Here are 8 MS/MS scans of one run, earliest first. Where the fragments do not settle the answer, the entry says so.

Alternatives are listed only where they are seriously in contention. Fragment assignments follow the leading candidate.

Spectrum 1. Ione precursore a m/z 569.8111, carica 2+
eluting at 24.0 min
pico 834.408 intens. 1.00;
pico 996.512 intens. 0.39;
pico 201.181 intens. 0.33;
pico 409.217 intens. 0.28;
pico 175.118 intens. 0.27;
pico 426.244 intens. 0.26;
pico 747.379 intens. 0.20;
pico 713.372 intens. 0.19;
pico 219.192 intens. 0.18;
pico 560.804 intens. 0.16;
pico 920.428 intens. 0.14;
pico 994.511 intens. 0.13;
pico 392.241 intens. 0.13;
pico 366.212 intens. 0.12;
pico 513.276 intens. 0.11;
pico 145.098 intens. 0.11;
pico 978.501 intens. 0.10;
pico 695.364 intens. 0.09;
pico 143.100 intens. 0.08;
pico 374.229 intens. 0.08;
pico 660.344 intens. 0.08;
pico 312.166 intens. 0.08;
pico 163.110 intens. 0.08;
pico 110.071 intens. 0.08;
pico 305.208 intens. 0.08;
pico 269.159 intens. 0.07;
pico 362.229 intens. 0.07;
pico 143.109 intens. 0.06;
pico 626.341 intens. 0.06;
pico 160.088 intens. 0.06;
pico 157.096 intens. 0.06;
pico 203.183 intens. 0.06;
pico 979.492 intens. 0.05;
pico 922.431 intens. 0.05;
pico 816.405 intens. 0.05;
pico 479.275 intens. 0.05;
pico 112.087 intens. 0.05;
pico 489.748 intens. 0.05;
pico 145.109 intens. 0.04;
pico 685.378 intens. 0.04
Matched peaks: y(1) +R at 175.118; y(4) +PPG at 426.244; y(5) +S at 513.276; y(6) +F at 660.344; y(7) +S at 747.379; b(1) +[iTRAQ8plex]-S at 392.241; b(2) +S at 479.275; b(3) +F at 626.341; b(4) +S at 713.372; y(3)-NH3 at 312.166; y(4)-NH3 at 409.217; b(4)-H2O at 695.364; a(4) at 685.378; p-H2O++ at 560.804; Imm-R-NH3 at 112.087
Putative IDs: {"[iTRAQ8plex]-SSFSPPGR": 0.99}
Molecular formula: C43[13C]7H79N14[15N]O15 | Measured neutral mass: 1137.608 Da

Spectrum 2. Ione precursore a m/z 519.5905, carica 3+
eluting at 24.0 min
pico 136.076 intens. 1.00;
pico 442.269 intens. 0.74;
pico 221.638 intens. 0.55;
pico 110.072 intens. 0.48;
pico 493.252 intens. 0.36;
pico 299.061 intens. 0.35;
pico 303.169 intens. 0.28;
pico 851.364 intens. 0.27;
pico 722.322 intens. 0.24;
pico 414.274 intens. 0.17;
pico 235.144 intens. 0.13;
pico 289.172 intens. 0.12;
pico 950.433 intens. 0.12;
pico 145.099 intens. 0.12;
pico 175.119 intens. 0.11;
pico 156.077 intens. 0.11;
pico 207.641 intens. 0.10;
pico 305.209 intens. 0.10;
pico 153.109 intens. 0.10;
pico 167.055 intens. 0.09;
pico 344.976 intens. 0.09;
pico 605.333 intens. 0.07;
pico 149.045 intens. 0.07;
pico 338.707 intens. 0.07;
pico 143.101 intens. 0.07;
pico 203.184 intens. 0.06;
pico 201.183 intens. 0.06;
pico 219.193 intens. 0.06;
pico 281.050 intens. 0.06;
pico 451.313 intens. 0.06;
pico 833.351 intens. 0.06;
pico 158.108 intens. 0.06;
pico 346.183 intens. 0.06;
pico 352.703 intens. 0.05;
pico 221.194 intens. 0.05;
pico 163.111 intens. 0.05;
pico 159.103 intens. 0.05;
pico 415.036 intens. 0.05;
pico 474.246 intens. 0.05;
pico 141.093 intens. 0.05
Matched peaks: y(1) +R at 175.119; y(3) +GN at 346.183; y(4) +F at 493.252; y(7) +GGD at 722.322; y(8) +E at 851.364; y(9) +V at 950.433; b(1) +[iTRAQ8plex]-H at 442.269; b(1)++ at 221.638; b(2) +Y at 605.333; b(2)++ at 303.169; b(3)++ +V at 352.703; b(6)++ +EGG at 474.246; y(8)-H2O at 833.351; a(1) at 414.274; Imm-H at 110.072; Imm-Y at 136.076; cleaved tag at 305.209
Putative IDs: {"[iTRAQ8plex]-HYVEGGDFGNR as its M+2 isotope": 0.99}
Molecular formula: C61[13C]7H99N20[15N]O21 | Measured neutral mass: 1555.750 Da (M+2 peak)

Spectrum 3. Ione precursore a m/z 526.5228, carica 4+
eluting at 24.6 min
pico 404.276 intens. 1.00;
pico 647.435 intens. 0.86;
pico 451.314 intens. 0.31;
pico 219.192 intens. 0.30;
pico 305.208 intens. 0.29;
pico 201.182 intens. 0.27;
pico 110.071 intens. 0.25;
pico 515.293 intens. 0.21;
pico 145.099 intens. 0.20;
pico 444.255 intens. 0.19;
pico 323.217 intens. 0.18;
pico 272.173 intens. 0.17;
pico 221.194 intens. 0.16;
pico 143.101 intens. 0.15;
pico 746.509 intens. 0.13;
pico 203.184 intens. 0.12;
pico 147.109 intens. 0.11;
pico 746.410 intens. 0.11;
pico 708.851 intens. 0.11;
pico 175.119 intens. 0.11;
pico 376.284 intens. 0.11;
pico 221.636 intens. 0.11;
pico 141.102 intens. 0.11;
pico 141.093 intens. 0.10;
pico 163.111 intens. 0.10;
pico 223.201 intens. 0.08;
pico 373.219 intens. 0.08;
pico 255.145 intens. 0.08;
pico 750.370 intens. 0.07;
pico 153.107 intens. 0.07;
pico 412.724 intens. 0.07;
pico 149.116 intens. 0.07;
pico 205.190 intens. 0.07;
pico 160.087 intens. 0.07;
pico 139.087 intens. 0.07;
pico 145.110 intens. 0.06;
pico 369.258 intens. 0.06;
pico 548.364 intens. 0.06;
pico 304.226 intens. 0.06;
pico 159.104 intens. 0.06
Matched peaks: no ion series assigned
Putative IDs: none found
Measured neutral mass: 2102.062 Da

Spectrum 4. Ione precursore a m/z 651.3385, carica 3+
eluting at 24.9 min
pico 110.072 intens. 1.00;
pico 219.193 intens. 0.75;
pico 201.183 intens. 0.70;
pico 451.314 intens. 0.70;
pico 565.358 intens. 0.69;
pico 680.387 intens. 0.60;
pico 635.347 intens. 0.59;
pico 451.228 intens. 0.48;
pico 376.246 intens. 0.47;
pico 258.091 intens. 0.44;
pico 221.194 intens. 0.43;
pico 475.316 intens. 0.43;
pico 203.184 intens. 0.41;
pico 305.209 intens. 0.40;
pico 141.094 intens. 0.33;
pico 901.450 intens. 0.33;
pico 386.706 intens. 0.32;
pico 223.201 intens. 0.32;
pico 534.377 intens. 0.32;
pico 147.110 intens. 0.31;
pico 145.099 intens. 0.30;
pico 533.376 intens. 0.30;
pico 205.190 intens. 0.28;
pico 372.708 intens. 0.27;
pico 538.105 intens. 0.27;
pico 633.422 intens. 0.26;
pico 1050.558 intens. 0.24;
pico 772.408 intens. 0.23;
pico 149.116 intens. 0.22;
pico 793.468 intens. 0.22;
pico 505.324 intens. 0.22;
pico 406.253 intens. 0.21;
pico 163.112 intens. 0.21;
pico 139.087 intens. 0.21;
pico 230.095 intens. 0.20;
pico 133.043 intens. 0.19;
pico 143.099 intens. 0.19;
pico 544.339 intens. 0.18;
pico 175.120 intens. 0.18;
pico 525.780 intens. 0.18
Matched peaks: y(1) +K[iTRAQ8plex] at 451.314; y(3) +GG at 565.358; y(4) +N[Deamidated] at 680.387; y(5) +L at 793.468; y(7) +PC[Carbamidomethyl] at 1050.558; y(7)++ at 525.780; b(1) +[iTRAQ8plex]-A at 376.246; b(2) +V at 475.316; b(3) +C[Carbamidomethyl] at 635.347; b(4) +H at 772.408; b(4)++ at 386.706; b(5) +E at 901.450; b(5)++ at 451.228; int(PC[Carbamidomethyl]-CO) at 230.095; int(PC[Carbamidomethyl]) at 258.091; Imm-H at 110.072; Imm-C(cam) at 133.043
Putative IDs: {"[iTRAQ8plex]-AVC[Carbamidomethyl]HEPC[Carbamidomethyl]LN[Deamidated]GGK[iTRAQ8plex] as its M+1 isotope": 0.90}
Molecular formula: C68[13C]14H135N23[15N]2O25S2 | Measured neutral mass: 1950.994 Da (M+1 peak)

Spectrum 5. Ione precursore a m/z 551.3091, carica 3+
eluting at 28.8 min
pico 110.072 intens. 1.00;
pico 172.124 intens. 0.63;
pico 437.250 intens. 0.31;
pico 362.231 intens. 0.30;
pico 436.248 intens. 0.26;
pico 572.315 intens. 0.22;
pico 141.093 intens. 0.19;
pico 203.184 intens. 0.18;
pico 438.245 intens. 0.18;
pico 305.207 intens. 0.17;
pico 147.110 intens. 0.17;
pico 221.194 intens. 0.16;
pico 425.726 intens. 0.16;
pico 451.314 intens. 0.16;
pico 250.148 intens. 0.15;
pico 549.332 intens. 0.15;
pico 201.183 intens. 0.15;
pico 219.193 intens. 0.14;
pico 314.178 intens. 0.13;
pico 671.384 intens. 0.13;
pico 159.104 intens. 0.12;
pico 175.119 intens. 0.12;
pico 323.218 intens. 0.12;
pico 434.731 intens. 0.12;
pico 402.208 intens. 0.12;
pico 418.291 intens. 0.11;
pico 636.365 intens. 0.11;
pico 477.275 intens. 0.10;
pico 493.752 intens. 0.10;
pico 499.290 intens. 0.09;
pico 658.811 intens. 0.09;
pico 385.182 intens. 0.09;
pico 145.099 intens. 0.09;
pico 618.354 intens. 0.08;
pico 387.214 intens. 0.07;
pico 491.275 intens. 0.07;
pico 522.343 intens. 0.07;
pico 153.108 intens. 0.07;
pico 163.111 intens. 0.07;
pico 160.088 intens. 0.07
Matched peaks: y(1) +R at 175.119; y(4) +P[Oxidation]GG at 402.208; y(6) +GL at 572.315; y(7) +V at 671.384; b(1) +[iTRAQ8plex]-G at 362.231; b(2) +H at 499.290; b(2)++ at 250.148; b(4)++ +AG at 314.178; b(7)++ +PSG at 434.731; b(8)++ +L at 491.275; y(4)-NH3 at 385.182; b(7)-H2O++ at 425.726; Imm-H at 110.072
Putative IDs: {"[iTRAQ8plex]-GHAGPSGLVGLP[Oxidation]GGR": 0.70}
Measured neutral mass: 1650.905 Da

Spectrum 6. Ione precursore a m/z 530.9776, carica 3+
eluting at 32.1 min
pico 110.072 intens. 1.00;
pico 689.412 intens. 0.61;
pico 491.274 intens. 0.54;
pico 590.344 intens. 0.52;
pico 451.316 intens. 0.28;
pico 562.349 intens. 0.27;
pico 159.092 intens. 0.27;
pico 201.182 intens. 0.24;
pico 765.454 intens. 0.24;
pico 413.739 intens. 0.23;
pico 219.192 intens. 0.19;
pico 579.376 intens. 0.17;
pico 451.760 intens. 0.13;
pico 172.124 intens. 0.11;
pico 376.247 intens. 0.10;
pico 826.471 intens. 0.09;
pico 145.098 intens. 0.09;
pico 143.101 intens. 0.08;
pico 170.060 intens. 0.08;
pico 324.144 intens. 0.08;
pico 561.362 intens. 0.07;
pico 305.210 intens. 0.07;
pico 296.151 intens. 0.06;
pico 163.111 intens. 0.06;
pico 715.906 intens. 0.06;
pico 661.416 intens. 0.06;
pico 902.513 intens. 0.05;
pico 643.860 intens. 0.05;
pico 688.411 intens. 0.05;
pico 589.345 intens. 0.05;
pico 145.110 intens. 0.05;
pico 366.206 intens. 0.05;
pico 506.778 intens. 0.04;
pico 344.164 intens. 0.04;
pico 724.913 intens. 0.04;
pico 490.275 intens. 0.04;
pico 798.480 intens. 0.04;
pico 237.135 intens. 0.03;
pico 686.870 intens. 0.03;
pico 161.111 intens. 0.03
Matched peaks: y(1) +K[iTRAQ8plex] at 451.316; y(2) +Q at 579.376; y(3) +W at 765.454; y(4) +H at 902.513; y(4)++ at 451.760; b(1) +[iTRAQ8plex]-A at 376.247; b(2) +D at 491.274; b(3) +V at 590.344; b(4) +V at 689.412; b(5) +H at 826.471; b(5)++ at 413.739; b(6)++ +W at 506.778; y(2)-H2O at 561.362; a(3) at 562.349; a(4) at 661.416; a(5) at 798.480; int(VH) at 237.135; int(HW-CO) at 296.151; int(HW) at 324.144; Imm-H at 110.072; Imm-W at 159.092; cleaved tag at 305.210
Putative IDs: {"[iTRAQ8plex]-ADVVHWQK[iTRAQ8plex]": 0.99}
Molecular formula: C59[13C]14H115N19[15N]2O18 | Measured neutral mass: 1589.911 Da

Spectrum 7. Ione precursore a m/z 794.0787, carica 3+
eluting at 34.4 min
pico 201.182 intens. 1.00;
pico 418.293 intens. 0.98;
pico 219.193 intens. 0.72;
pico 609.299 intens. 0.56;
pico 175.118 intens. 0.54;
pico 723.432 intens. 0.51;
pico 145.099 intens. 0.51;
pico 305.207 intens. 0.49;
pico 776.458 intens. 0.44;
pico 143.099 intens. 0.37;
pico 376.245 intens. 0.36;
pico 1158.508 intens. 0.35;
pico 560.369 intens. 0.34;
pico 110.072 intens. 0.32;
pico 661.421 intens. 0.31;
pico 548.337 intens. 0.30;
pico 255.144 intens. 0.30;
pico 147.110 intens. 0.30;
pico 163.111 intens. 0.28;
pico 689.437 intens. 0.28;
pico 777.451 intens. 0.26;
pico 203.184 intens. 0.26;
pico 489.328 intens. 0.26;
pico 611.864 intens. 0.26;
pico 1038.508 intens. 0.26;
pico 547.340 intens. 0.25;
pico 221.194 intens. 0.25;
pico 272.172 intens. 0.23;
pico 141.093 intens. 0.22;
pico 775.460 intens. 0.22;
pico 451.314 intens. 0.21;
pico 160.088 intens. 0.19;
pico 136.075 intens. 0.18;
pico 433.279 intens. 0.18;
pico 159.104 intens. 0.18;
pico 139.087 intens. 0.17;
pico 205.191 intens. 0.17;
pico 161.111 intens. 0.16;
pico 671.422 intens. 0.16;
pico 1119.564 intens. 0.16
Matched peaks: y(1) +R at 175.118; y(2) +P at 272.172; y(5) +SSY at 609.299; y(10) at 1158.508; b(1) +[iTRAQ8plex]-A at 376.245; b(6)++ at 611.864; y(2)-NH3 at 255.144; Imm-Y at 136.075
Putative IDs: {"[iTRAQ8plex]-AGK[iTRAQ8plex]LEDGTEFDSSYPR": 0.90}
Molecular formula: C90[13C]14H162N26[15N]2O35 | Measured neutral mass: 2379.214 Da

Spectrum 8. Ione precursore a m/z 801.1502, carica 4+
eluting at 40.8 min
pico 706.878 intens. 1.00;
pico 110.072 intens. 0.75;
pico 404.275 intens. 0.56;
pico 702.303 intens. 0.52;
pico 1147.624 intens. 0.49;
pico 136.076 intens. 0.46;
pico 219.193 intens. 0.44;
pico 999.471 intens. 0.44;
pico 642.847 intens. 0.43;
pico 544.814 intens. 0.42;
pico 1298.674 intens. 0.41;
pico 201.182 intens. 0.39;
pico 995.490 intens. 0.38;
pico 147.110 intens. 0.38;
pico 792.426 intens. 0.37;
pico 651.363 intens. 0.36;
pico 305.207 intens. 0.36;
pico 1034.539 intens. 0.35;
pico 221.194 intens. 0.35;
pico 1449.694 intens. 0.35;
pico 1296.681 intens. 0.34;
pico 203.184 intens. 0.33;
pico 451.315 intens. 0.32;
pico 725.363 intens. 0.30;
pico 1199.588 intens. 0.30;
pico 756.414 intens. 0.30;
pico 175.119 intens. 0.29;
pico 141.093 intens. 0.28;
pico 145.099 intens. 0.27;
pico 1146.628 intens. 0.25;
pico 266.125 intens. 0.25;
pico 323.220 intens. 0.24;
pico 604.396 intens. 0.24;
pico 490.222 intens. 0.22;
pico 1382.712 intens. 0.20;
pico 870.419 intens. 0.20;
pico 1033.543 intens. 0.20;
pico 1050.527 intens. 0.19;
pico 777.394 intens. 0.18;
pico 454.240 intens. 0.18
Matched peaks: y(1) +R at 175.119; y(4) +GEE at 490.222; y(6) +PD at 702.303; b(3) +[iTRAQ8plex]-QEY at 725.363; b(15)++ at 1050.527; b(23)++ at 1449.694; Imm-Y at 136.076
Putative IDs: {"[iTRAQ8plex]-QEYVQSEYTTRPEIAVTSLPDGEER": 0.60}
Measured neutral mass: 3200.572 Da

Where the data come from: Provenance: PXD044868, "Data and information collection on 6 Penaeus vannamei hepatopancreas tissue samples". The sample was obtained from Penaeus vannamei. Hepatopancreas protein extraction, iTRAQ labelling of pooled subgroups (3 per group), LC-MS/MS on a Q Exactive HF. The sample: material: hepatopancreas; treatment: white spot syndrome virus infection; time: 12 h post infection. The peptides come from proteins digested with trypsin. Mass spectrometer: Q Exactive HF.